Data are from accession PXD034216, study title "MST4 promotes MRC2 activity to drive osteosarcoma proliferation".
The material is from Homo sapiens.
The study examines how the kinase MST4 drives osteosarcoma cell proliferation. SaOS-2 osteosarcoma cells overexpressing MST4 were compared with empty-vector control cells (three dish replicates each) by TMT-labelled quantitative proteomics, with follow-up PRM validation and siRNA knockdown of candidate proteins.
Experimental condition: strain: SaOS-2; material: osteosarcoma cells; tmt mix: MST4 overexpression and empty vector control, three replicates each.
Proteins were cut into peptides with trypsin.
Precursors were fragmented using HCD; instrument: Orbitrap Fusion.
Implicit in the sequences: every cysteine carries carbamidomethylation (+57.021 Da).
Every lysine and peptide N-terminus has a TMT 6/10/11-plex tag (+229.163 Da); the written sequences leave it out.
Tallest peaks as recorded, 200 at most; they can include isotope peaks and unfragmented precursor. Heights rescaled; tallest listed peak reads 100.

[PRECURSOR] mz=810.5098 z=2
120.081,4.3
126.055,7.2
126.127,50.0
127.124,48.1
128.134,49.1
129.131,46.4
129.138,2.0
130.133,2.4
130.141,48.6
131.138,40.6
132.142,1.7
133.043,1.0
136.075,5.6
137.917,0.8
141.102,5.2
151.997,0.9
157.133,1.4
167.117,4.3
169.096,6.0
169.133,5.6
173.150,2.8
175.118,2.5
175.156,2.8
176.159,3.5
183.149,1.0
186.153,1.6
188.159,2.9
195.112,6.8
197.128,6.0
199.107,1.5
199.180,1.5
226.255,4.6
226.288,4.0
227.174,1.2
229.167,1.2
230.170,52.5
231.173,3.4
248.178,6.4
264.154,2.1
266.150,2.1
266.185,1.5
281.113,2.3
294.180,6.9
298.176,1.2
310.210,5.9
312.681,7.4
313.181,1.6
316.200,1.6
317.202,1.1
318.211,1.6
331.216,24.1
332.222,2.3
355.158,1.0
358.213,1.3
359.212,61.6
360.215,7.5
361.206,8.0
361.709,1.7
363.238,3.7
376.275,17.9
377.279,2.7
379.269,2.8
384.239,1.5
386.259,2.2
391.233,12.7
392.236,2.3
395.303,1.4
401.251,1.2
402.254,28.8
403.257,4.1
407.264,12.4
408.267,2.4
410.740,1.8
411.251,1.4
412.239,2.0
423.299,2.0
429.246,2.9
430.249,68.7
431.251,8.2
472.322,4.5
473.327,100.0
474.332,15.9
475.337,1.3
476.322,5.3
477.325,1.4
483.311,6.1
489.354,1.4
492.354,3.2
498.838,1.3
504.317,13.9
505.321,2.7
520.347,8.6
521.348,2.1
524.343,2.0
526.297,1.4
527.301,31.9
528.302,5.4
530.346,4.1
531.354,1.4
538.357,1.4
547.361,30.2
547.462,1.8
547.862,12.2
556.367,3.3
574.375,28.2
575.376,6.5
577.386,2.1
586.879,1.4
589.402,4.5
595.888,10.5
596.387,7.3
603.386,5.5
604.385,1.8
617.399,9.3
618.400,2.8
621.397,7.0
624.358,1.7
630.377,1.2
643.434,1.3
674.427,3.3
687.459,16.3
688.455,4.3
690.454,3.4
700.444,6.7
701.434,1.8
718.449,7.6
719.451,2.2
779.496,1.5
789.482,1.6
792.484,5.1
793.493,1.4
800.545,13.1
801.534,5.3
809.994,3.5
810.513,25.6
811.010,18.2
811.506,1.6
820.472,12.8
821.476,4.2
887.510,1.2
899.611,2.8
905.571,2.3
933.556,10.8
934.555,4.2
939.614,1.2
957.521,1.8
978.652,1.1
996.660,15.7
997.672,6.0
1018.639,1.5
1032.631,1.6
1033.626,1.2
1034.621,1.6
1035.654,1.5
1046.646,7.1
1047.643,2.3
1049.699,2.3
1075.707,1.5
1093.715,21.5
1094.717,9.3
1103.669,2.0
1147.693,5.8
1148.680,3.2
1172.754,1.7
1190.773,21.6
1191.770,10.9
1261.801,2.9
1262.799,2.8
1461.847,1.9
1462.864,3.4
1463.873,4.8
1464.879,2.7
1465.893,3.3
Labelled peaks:
m/z 126.13: reporter ion
m/z 127.12: reporter ion
m/z 128.13: reporter ion
m/z 129.13: reporter ion
m/z 129.14: reporter ion
m/z 130.13: reporter ion
m/z 130.14: reporter ion
m/z 131.14: reporter ion
m/z 132.14: reporter ion 13C
m/z 141.10: internal AP-CO
m/z 167.12: internal PP-CO
m/z 169.10: internal AP
m/z 169.13: internal PV-CO
m/z 195.11: internal PP
m/z 197.13: internal PV
m/z 199.11: internal TP
m/z 199.18: internal LL-CO
m/z 227.17: internal LL
m/z 230.17: intact tag
m/z 231.17: intact tag 13C
m/z 266.15: internal APP
m/z 294.18: internal PPV
m/z 310.21: internal PVL
m/z 331.22: a1
m/z 332.22: a1 13C
m/z 359.21: b1
m/z 360.22: b1 13C
m/z 376.28: y1
m/z 377.28: y1 13C
m/z 391.23: internal PPPV
m/z 392.24: internal PPPV 13C
m/z 402.25: a2
m/z 403.26: a2 13C
m/z 407.26: internal PPVL
m/z 408.27: internal PPVL 13C
m/z 412.24: b2-H2O
m/z 423.30: internal PVLL
m/z 430.25: b2
m/z 431.25: b2 13C
m/z 473.33: y2
m/z 474.33: y2 13C
m/z 475.34: y2 13C2
m/z 498.84: y7 2+
m/z 504.32: internal PPPVL
m/z 505.32: internal PPPVL 13C
m/z 520.35: internal PPVLL
m/z 521.35: internal PPVLL 13C
m/z 524.34: internal PVLLT
m/z 527.30: b3
m/z 528.30: b3 13C
m/z 538.36: y8-H2O 2+
m/z 547.36: y8 2+
m/z 547.86: y8 2+ 13C
m/z 556.37: y3-H2O
m/z 574.38: y3
m/z 575.38: y3 13C
m/z 586.88: y9-H2O 2+
m/z 595.89: y9 2+
m/z 596.39: y9 2+ 13C
m/z 617.40: internal PPPVLL
m/z 618.40: internal PPPVLL 13C
m/z 621.40: internal PPVLLT
m/z 624.36: b4
m/z 687.46: y4
m/z 792.48: a6
m/z 793.49: a6 13C
m/z 800.55: y5
m/z 810.51: precursor 2+
m/z 811.01: precursor 2+ 13C
m/z 811.51: precursor 2+ 13C2
m/z 820.47: b6
m/z 821.48: b6 13C
m/z 899.61: y6
m/z 933.56: b7
m/z 934.56: b7 13C
m/z 978.65: y7-H2O
m/z 996.66: y7
m/z 997.67: y7 13C
m/z 1046.65: b8
m/z 1047.64: b8 13C
m/z 1075.71: y8-H2O
m/z 1093.72: y8
m/z 1094.72: y8 13C
m/z 1147.69: b9
m/z 1172.75: y9-H2O
m/z 1190.77: y9
m/z 1191.77: y9 13C
m/z 1261.80: y10
m/z 1262.80: y10 13C
Assignment: EAPPPVLLTPK
Est. probability: 99%
Modified residues: only the fixed ones
Formula: C71[13C]8H132N14[15N]2O19
Calculated monoisotopic mass: 1619.0064 Da
Explained intensity: 84%
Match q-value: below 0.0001
Precursor neutral mass: 1619.005 Da